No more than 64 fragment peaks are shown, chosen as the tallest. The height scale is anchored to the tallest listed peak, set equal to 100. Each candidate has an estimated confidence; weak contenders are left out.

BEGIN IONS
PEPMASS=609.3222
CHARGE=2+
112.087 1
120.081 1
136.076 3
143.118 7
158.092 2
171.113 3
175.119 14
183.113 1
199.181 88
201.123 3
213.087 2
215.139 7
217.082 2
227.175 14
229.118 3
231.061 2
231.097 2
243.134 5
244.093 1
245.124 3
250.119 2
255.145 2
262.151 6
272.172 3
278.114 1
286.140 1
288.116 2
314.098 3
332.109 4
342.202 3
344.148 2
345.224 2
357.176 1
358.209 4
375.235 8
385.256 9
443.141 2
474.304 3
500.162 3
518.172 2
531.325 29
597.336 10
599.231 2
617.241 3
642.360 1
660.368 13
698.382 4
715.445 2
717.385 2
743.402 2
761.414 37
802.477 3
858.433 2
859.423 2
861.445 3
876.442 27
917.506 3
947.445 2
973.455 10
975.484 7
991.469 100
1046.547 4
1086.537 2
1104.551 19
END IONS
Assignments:
m/z 991.469: y9
m/z 199.181: a2
m/z 761.414: y7
m/z 531.325: y5
m/z 876.442: y8
m/z 1104.551: y10
m/z 175.119: y1
m/z 227.175: b2
m/z 660.368: y6
m/z 973.455: y9-18
m/z 375.235: y3
m/z 262.151: y2
m/z 332.109: internal DDT
m/z 358.209: y3-17
m/z 245.124: y2-17
m/z 201.123: internal LS
m/z 229.118: internal ID
m/z 314.098: internal DDT-18
m/z 342.202: b3
m/z 474.304: y4
m/z 158.092: y1-17
m/z 1086.537: y10-18
m/z 743.402: y7-18
m/z 344.148: internal IDD
m/z 858.433: y8-18
m/z 859.423: y8-17
m/z 213.087: internal TE-18
m/z 217.082: internal DT
m/z 231.097: internal TE
m/z 288.116: internal TEG
m/z 231.061: internal DD
m/z 286.140: internal EGV
m/z 112.087: imm(R-17)
m/z 642.360: y6-18
m/z 183.113: internal LS-18
Best hit: IIDDTEGVLSR
Probability correct: 99%
Chemical formula: C51H88N14O20
Calculated mass: 1216.6299 Da
Precursor error: -0.1 ppm
Bond coverage: 10 of 10
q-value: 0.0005
Precursor neutral mass: 1216.630 Da
Residues whose order the peaks leave open: none

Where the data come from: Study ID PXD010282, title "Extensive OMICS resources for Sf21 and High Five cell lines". Species in the dataset: Spodoptera frugiperda and Trichoplusia ni. The sample: strain: Sf21; material: cells; extract: tryptic peptides, high pH reversed-phase prefractionated; method: MaxQuant Andromeda peak list, HCD FTMS. The protein sample was treated with trypsin for digestion. Fragment peaks have been charge-reduced to 1+ wherever their charge could be determined.